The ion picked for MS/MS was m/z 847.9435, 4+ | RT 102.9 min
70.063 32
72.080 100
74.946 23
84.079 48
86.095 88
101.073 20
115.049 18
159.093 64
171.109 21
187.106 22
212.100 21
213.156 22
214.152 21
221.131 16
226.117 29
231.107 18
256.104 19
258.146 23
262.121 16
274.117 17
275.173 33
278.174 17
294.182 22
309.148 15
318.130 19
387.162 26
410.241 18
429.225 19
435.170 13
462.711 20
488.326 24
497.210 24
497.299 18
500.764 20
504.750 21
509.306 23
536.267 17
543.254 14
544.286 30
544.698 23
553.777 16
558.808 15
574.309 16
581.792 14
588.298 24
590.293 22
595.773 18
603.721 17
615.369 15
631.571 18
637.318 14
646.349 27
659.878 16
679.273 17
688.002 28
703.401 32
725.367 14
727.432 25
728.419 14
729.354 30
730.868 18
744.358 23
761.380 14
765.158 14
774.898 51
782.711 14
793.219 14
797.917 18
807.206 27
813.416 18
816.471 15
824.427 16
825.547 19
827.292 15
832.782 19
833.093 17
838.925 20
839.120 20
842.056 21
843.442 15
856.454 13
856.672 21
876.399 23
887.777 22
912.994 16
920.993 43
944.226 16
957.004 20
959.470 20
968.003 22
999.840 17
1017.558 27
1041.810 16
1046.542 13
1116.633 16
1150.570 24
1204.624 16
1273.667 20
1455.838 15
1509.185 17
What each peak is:
72.08 imm. V
86.10 imm. L/I
159.09 imm. W
774.90 b15^2
920.99 y19^2
275.17 y2
70.06 imm. P
703.40 y6
544.29 b11-H2O^2
226.12 internal APG
1017.56 y10
258.15 y2-NH3
744.36 b7-NH3
959.47 b19-NH3^2
500.76 b10-H2O^2
1273.67 b13-H2O
730.87 b14-NH3^2
1116.63 y11
1204.62 b12
843.44 prec-H2O^4
816.47 y7
558.81 y11^2
615.37 y12^2
761.38 b7
637.32 b13-H2O^2
Top candidate: IDQAHPVGVTSVSWAPSMAPGALVGSGLTDLVQK
Confidence: 90%
Mods: none
Elemental formula: C150H242N40O47S
Bonds covered: 9 of 33
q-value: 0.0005
Precursor neutral mass: 3387.745 Da
Residues whose order the peaks leave open: I1-V7, G8-V12, S13-A15, P16-A22, G25-G27, T29-V32, Q33-K34

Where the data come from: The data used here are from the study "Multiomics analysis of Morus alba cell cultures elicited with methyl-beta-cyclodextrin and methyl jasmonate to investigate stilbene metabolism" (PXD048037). The sample is from Morus alba. Conditions of this sample: material: suspension culture cells; extract: total protein, phenol extraction, tryptic digest. The digest was prepared with trypsin. Fragmentation was carried out by CID, with 6550 iFunnel Q-TOF LC/MS as the instrument.